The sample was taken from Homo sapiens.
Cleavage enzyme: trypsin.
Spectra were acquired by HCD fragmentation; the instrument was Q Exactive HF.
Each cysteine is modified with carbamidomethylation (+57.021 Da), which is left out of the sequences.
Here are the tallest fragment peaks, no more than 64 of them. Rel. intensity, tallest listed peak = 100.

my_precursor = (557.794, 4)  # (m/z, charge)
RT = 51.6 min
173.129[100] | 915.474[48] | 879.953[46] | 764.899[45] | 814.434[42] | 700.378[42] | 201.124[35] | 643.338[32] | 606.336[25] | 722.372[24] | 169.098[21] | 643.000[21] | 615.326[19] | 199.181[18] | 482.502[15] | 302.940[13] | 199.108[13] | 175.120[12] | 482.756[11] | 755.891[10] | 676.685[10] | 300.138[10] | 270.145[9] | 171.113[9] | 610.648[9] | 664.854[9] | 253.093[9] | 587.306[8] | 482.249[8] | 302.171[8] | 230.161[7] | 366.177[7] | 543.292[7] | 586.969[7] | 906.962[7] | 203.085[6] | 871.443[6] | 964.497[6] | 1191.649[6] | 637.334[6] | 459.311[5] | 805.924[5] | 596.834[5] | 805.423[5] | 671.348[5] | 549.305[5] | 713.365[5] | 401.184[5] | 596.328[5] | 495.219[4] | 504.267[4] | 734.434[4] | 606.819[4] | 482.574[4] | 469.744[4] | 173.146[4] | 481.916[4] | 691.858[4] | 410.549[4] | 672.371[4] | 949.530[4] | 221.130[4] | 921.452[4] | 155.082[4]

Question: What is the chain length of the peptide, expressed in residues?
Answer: 19 residues.

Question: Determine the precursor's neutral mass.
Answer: 2227.147 Da, i.e. (m/z − 1.00728) × 4.

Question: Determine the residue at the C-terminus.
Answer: It is arginine (R).

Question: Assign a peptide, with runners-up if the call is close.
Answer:
- TVTPAMVEGIYKYNSDRKR, 99%

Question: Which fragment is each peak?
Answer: [(173.129, "a2"), (915.474, "y15^2"), (879.953, "y14^2"), (764.899, "y12^2"), (814.434, "y13^2"), (700.378, "b7"), (201.124, "b2"), (643.338, "y16^3 M+1"), (169.098, "int(PA)"), (643.000, "y16^3"), (615.326, "y9^2"), (482.502, "y16^4"), (199.108, "int(TP)"), (175.120, "y1"), (482.756, "y16^4 M+1"), (755.891, "y12-18^2"), (676.685, "y17^3"), (300.138, "int(PAM)"), (270.145, "int(TPA)"), (171.113, "int(GI)"), (610.648, "y15^3"), (587.306, "y14^3 M+1"), (302.171, "b3"), (230.161, "y3^2"), (543.292, "y13^3"), (586.969, "y14^3"), (906.962, "y15-17^2"), (203.085, "int(AM)"), (871.443, "y14-17^2"), (637.334, "b12-17^2"), (459.311, "y3"), (805.924, "y13-17^2"), (805.423, "y13-18^2"), (401.184, "int(TPAM)"), (606.819, "y9-17^2"), (469.744, "y7^2"), (691.858, "y11-17^2"), (410.549, "y9^3"), (221.130, "y5^3"), (921.452, "y7-17")]